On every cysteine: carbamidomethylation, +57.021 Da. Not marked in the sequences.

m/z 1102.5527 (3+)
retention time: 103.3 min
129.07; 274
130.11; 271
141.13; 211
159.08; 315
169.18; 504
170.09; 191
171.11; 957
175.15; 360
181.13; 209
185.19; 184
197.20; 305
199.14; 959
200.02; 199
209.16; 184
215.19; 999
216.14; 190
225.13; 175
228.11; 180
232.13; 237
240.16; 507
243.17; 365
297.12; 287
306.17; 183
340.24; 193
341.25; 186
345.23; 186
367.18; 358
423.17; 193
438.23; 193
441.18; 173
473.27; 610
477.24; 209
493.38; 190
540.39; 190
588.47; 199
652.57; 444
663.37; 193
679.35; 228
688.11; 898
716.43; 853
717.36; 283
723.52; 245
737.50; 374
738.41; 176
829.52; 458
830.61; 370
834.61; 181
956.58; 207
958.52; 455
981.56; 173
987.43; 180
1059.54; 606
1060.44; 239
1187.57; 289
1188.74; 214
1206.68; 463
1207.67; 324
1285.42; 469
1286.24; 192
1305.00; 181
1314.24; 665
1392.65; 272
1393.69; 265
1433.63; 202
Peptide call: ELPTPAAGPVGITATHDDAVWFTEIGADQLGR
Estimated confidence: 0.99
Molecular formula: C147H225N39O48 | Calculated mass: 3304.6364 Da | Precursor mass error: -0.0 ppm | Backbone bonds with an ion: 17 of 31 | Protein: Virginiamycin B lyase (vgb, A0R1Y1) | Taxon: Mycolicibacterium smegmatis | Measured neutral mass: 3304.636 Da | Order not fixed by the main ion series: E1-L2, P5-G8, G11-V20, G26-A27
Ion assignments:
* 159.08 = immonium W
* 175.15 = y1
* 215.19 = a2
* 225.13 = b2-18
* 232.13 = y2
* 243.17 = b2
* 340.24 = b3
* 345.23 = y3
* 423.17 = b4-18
* 441.18 = b4
* 473.27 = y4
* 588.47 = y5
* 716.43 = y7
* 717.36 = y7 13C
* 737.50 = b8
* 738.41 = b8 13C
* 829.52 = y8
* 834.61 = b9
* 958.52 = y9
* 1059.54 = y10
* 1060.44 = y10 13C
* 1187.57 = y22^2+
* 1206.68 = y11
* 1207.67 = y11 13C
* 1285.42 = y24^2+
* 1392.65 = y12
* 1393.69 = y12 13C
* 1433.63 = y28^2+

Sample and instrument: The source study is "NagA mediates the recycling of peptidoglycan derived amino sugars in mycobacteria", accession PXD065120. Derived from Mycolicibacterium smegmatis. Sample details: material: whole cells; medium: Middlebrook 7H9; time: mid-exponential phase (OD600 0.8); genotype: nagA deletion mutant. The digesting enzyme was trypsin. For these measurements the instrument was Orbitrap Fusion. Expect fragment mass errors of up to 0.5 m/z.